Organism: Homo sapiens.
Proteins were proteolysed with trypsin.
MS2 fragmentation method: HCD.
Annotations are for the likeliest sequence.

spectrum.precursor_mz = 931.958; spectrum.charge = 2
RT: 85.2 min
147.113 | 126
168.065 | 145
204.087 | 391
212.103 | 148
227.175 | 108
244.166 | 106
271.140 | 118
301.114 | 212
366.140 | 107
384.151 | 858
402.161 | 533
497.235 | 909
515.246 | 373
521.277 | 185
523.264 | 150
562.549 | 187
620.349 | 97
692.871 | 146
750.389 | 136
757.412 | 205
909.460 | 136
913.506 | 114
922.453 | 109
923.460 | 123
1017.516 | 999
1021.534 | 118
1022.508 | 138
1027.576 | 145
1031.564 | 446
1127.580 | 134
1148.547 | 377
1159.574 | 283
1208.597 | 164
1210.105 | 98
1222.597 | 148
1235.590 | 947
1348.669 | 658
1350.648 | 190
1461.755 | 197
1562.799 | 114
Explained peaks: 147.113 [y1] | 521.277 [y4] | 620.349 [y5] | 757.412 [y6] | 1017.516 [y8] | 1148.547 [y9] | 1235.590 [y10] | 1348.669 [y11] | 1461.755 [y12] | 1562.799 [y13] | 301.114 [b2] | 402.161 [b3] | 515.246 [b4] | 384.151 [b3-H2O] | 497.235 [b4-H2O] | 227.175 [internal-LI]
Suggested sequence: (+43.01)-EQTLISMPYHVC(+57.02)TLK, probability 0.99
PTMs: carbamylation on the N-terminus and carbamidomethylation on C12 | Elemental formula: C81H131N21O25S2 | Matched intensity: 63% | Cleavages seen: 10 of 14 | Neutral mass: 1861.901 Da | Order not fixed by the main ion series: E1-Q2, P8-Y9, C12-L14